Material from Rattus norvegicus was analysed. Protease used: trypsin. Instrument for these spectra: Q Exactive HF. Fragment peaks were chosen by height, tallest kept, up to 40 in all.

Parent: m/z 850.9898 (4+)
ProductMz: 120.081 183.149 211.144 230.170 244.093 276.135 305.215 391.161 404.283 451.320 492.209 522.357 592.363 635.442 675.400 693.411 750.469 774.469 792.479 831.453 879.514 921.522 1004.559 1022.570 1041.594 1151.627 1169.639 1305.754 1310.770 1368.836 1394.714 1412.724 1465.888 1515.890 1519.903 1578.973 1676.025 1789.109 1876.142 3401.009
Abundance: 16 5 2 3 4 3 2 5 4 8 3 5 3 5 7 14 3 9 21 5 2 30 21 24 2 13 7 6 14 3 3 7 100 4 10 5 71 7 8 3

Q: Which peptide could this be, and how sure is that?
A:
- [TMTpro]-VSTTVETFQDLSLPIPGK[TMTpro]EDLAK[TMTpro] (0.99)

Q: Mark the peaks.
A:
immonium F 120.081
internal-LP-CO 183.149
internal-LP 211.144
internal-QD 244.093
internal-FQ 276.135
tag ion 305.215
internal-FQD 391.161
b1 404.283
y1 451.320
internal-TFQD 492.209
y2 522.357
b3 592.363
y3 635.442
b4-H2O 675.400
b4 693.411
y4 750.469
b5-H2O 774.469
b5 792.479
internal-PGK[TMTpro]ED 831.453
y5 879.514
b6 921.522
b7-H2O 1004.559
b7 1022.570
b8-H2O 1151.627
b8 1169.639
y7 1368.836
b10-H2O 1394.714
b10 1412.724
y8 1465.888
y9 1578.973
y10 1676.025
y11 1789.109
y12 1876.142

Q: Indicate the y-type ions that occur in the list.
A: y1, y2, y3, y4, y5, y7, y8, y9, y10, y11 and y12.

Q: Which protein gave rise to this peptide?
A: Ubiquitin carboxyl-terminal hydrolase (Usp20, A6JU13), residues 466 to 488.

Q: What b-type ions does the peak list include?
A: b1, b3, b4, b5, b6, b7, b8 and b10.